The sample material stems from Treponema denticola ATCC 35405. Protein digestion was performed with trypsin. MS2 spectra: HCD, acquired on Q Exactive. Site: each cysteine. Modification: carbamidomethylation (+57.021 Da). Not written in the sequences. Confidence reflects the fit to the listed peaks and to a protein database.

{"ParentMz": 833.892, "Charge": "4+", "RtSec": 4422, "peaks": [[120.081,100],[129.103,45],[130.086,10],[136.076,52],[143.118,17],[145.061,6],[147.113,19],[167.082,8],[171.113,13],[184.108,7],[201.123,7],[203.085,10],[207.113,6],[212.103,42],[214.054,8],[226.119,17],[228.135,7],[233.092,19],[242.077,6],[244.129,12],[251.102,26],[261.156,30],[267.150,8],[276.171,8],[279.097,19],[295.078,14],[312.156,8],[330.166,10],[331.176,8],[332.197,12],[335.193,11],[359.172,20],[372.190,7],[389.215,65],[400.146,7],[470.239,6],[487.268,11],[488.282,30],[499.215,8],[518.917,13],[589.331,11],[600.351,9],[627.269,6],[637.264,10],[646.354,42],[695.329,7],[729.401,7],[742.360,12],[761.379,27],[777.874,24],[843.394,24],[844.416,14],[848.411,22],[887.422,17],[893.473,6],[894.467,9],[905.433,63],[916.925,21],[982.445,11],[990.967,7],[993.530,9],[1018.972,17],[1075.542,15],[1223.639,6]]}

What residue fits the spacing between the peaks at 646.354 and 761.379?
Observed difference: 115.025. Matching residue: aspartate (D). Residue mass: 115.027.

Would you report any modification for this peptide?
No, there is none to report.

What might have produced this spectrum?
YDPNFKLEDKDMHQAMFFGLGSDGTVGANK
How sure: high, 99%
Alternatives: none

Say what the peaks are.
120.081,imm. F
129.103,y1-H2O
130.086,y1-NH3
136.076,imm. Y
143.118,int. GL-CO
145.061,int. GS
147.113,y1
171.113,int. GL
184.108,int. PN-CO
201.123,int. TV
203.085,int. AM
212.103,int. PN
228.135,int. GLG
244.129,y2-NH3
251.102,a2
261.156,y2
276.171,int. FK
279.097,b2
332.197,y3
359.172,int. PNF
372.190,y4-NH3
389.215,y4
487.268,int. PNFK
488.282,y5
589.331,y6
600.351,int. PNFKL
637.264,b5
646.354,y7
761.379,y8
777.874,y16-NH3^2+
848.411,y9
887.422,y10-H2O
905.433,y10
916.925,b15^2+
982.445,b16^2+
1075.542,y12